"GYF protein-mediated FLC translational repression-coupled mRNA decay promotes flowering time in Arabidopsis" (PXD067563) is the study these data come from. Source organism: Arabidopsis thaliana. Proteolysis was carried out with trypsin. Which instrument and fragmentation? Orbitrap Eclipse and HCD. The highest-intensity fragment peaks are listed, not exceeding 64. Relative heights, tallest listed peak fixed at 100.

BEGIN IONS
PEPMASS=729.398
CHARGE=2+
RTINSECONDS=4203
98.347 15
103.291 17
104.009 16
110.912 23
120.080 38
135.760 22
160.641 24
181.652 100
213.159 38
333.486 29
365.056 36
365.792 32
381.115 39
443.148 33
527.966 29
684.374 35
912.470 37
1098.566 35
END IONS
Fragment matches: 120.080 [Imm-F], 213.159 [b2], 684.374 [y7], 1098.566 [y10]
Matches:
* IVFWDLGGQPGLR	90%
PTMs: none | Elemental formula: C69H104N18O17 | Calculated monoisotopic mass: 1456.7827 Da | Explained intensity: 25% | Bonds covered: 3 of 12 | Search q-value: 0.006 | Residues the ladder does not order: I1-V2, W4-L6, G7-R13